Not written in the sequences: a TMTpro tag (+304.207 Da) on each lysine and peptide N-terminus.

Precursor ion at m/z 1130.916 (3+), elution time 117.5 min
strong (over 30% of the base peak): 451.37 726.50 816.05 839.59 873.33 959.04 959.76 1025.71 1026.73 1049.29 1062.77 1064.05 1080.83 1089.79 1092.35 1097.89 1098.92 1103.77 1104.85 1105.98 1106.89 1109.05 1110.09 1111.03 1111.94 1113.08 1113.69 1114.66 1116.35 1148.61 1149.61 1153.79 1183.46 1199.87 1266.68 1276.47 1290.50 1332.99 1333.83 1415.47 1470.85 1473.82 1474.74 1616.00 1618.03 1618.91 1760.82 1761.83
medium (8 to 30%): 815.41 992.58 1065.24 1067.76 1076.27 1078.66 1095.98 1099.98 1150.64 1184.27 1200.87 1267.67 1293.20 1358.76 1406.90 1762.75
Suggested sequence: EQPFGEGVPLDGDDPEHIQ[Deamidated]WIFQK (less likely) / EQPFGEGVPLDGDDPEHIQWIFQK with an M+1 precursor (less likely)
The extra dalton could be deamidation or an isotope peak.
Peak labels under the best match:
451.37,y1 +K
726.50,y3 +FQ
839.59,y4 +I
1025.71,y5 +W
959.76,y13^2+
1293.20,y20^2+
1415.47,y22^2+ +PF
992.58,b6
1148.61,b8 +GV
1358.76,b10 +PL
1473.82,b11 +D
1760.82,b14 +GDD
1062.77,b17^2+ +PEH
1183.46,b19^2+ +IQ[Deamidated]
1276.47,b20^2+ +W
1332.99,b21^2+ +I
1406.90,b22^2+ +F
1470.85,b23^2+ +Q
1149.61,b8 iso1
1474.74,b11 iso1

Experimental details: Source species: Homo sapiens. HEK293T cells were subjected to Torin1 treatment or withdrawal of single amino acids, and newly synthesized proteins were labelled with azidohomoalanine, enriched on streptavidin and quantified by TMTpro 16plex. Sample conditions: strain: HEK293T; material: cultured cells; extract: AHA-labelled newly synthesized proteins, streptavidin enrichment. Digest: trypsin. Which instrument and fragmentation? Orbitrap Fusion Lumos and CID. The fragment scans are low resolution (about ±0.5 m/z).